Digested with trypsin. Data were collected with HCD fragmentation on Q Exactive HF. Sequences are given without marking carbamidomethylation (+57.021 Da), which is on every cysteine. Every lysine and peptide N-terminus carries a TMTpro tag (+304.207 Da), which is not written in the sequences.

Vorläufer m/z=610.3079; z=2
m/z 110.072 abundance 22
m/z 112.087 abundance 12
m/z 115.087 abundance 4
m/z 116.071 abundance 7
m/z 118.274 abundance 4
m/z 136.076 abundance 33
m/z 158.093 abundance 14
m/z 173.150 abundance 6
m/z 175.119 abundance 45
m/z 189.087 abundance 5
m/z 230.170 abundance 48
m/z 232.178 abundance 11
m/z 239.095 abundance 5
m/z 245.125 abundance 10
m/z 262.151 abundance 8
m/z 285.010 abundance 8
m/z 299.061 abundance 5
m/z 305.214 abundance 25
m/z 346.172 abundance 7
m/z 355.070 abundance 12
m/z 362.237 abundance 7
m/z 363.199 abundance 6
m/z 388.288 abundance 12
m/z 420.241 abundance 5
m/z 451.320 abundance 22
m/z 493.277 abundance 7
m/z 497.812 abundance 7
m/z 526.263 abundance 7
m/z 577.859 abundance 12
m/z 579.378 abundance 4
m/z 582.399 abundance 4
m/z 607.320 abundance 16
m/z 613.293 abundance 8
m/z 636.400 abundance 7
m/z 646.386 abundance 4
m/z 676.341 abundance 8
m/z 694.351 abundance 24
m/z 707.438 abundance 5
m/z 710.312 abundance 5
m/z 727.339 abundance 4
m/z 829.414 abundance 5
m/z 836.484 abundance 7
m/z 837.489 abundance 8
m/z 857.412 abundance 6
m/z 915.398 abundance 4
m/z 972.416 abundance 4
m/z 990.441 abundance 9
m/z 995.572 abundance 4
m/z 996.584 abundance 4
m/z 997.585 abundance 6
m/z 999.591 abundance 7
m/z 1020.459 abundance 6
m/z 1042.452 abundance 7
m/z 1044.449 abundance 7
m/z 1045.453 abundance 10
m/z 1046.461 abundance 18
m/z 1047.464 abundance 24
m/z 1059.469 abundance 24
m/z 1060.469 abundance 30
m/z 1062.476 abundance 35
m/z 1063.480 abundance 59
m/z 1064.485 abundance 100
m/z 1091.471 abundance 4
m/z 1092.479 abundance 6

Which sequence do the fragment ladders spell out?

The precursor has m/z 610.3079 and charge 2+, which gives a neutral mass of 1218.601 Da.

y series, reading in from the C-terminus, initial value water plus a proton (19.018):
y1 175.119: +156.101 = R
y2 262.151: +87.032 = S
y3 363.199: +101.048 = T
y4 526.263: +163.064 = Y
y5 613.293: +87.030 = S
y6 727.339: +114.046 = N
The gap from the last y ion to the whole peptide (MH+) is 492.27, which corresponds to tentatively G + M, or S + T, after taking off the terminal +304.21, order unknown

b ions in order from the N-terminus, measured from a proton (1.007):
b1 362.237: +361.230 = G with the terminal +304.21
b2 493.277: +131.040 = M
b3 607.320: +114.043 = N
b4 694.351: +87.031 = S
b5 857.412: +163.061 = Y
Mass difference, last b ion to MH+ minus H2O: 344.19 = a gap, not read here

The sequence assigned to this spectrum is GMNSYTSR, and its computed mass is 1218.599 Da.

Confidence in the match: high
Fragment annotation: {"y1": 175.119, "imm Y": 136.076, "whole tag": 305.214, "b4": 694.351, "b3": 607.320, "y1-NH3": 158.093, "imm R-NH3": 112.087, "y2-NH3": 245.125, "y2": 262.151, "b4-H2O": 676.341, "y5": 613.293, "b2": 493.277, "b1": 362.237, "y4": 526.263, "y3-NH3": 346.172, "y3": 363.199, "b5": 857.412, "y6-NH3": 710.312, "y6": 727.339}